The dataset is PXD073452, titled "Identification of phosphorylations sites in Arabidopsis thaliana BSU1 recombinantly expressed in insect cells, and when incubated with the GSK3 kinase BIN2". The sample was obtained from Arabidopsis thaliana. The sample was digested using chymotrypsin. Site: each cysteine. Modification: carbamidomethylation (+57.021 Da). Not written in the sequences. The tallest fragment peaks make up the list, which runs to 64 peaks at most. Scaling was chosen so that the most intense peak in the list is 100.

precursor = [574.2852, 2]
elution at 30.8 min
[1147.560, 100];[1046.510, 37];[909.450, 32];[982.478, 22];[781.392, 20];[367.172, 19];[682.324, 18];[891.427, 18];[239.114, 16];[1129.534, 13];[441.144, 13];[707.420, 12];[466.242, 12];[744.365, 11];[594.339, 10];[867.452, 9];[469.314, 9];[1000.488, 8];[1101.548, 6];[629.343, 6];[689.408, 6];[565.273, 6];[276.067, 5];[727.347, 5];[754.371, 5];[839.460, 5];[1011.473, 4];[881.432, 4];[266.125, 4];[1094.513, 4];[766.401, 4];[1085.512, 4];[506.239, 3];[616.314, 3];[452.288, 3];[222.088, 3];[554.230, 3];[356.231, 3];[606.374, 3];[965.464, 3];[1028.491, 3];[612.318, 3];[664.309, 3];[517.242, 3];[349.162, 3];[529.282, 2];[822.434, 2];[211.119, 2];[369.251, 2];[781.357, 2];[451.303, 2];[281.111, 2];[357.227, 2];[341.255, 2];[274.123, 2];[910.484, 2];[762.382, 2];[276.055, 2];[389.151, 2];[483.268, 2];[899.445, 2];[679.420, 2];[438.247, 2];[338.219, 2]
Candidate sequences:
  THQVKICDF, 50%
  THQVKLCDF, 50%
Neutral mass: 1146.556 Da
Peaks accounted for, assuming the first:
[1147.560, 100] <precursor>;[1046.510, 37] <y8>;[909.450, 32] <y7>;[982.478, 22] <b8>;[781.392, 20] <y6>;[367.172, 19] <b3>;[682.324, 18] <y5>;[891.427, 18] <unknown>;[239.114, 16] <b2>;[1129.534, 13] <unknown>;[441.144, 13] <y3>;[707.420, 12] <b6>;[466.242, 12] <b4>;[744.365, 11] <unknown>;[594.339, 10] <b5>;[867.452, 9] <b7>;[469.314, 9] <internal-QVKI>;[1000.488, 8] <unknown>;[1101.548, 6] <unknown>;[629.343, 6] <unknown>;[689.408, 6] <b6-18>;[565.273, 6] <precursor-18^2+>;[276.067, 5] <internal-CD>;[727.347, 5] <unknown>;[754.371, 5] <unknown>;[839.460, 5] <a7>;[1011.473, 4] <unknown>;[881.432, 4] <unknown>;[266.125, 4] <internal-HQ>;[1094.513, 4] <unknown>;[766.401, 4] <unknown>;[1085.512, 4] <unknown>;[506.239, 3] <unknown>;[616.314, 3] <unknown>;[452.288, 3] <unknown>;[222.088, 3] <unknown>;[554.230, 3] <y4>;[356.231, 3] <internal-QVK>;[606.374, 3] <unknown>;[965.464, 3] <unknown>;[1028.491, 3] <y8-18>;[612.318, 3] <unknown>;[664.309, 3] <y5-18>;[517.242, 3] <internal-KICD>;[349.162, 3] <b3-18>;[529.282, 2] <unknown>;[822.434, 2] <unknown>;[211.119, 2] <a2>;[369.251, 2] <unknown>;[781.357, 2] <unknown>;[451.303, 2] <unknown>;[281.111, 2] <y2>;[357.227, 2] <unknown>;[341.255, 2] <internal-VKI>;[274.123, 2] <internal-IC>;[910.484, 2] <unknown>;[762.382, 2] <unknown>;[276.055, 2] <unknown>;[389.151, 2] <internal-ICD>;[483.268, 2] <unknown>;[899.445, 2] <unknown>;[679.420, 2] <unknown>;[438.247, 2] <a4>;[338.219, 2] <unknown>